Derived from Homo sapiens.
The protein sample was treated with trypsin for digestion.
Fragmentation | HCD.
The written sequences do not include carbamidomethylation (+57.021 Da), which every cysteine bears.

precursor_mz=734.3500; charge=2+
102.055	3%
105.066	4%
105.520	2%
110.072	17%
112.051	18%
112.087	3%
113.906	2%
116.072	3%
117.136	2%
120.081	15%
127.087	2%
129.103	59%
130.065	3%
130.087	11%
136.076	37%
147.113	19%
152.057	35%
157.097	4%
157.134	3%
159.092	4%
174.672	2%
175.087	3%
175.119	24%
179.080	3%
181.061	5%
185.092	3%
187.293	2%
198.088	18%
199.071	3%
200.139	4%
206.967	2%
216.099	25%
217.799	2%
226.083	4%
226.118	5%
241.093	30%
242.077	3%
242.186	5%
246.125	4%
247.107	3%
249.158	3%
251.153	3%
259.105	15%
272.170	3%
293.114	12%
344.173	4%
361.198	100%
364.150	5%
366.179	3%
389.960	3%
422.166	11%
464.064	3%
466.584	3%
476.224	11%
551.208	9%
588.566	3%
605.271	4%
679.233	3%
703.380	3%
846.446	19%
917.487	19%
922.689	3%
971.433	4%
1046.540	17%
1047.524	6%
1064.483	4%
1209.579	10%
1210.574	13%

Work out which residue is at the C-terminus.
Arginine, written R.

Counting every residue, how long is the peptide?
The peptide is 11 residues long.

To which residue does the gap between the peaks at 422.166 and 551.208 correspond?
Observed 129.042, residue mass 129.043, matched to glutamate (E).

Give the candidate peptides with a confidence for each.
(carb)-SQYEALKEDWR 0.99

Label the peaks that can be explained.
| m/z | ion |
|---|---|
| 102.055 | imm. E |
| 112.087 | imm. R-NH3 |
| 136.076 | imm. Y |
| 159.092 | imm. W |
| 175.119 | y1 |
| 241.093 | b2-H2O |
| 242.077 | b2-NH3 |
| 242.186 | int(LK) |
| 259.105 | b2 |
| 293.114 | int(YE) |
| 344.173 | y2-NH3 |
| 361.198 | y2 |
| 364.150 | int(YEA) |
| 422.166 | b3 |
| 476.224 | y3 |
| 551.208 | b4 |
| 605.271 | y4 |
| 846.446 | y6 |
| 917.487 | y7 |
| 1046.540 | y8 |
| 1209.579 | y9 |
| 1210.574 | y9 M+1 |

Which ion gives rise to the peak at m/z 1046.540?
m/z 1046.540 is labelled y8, which refers to the last 8 residues (EALKEDWR), charge 1+.

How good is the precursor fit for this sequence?
The computed m/z is 734.3468; the error is therefore +4.4 ppm.

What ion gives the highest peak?
m/z 361.198 is identified as y2, representing the last 2 residues (WR), charge 1+.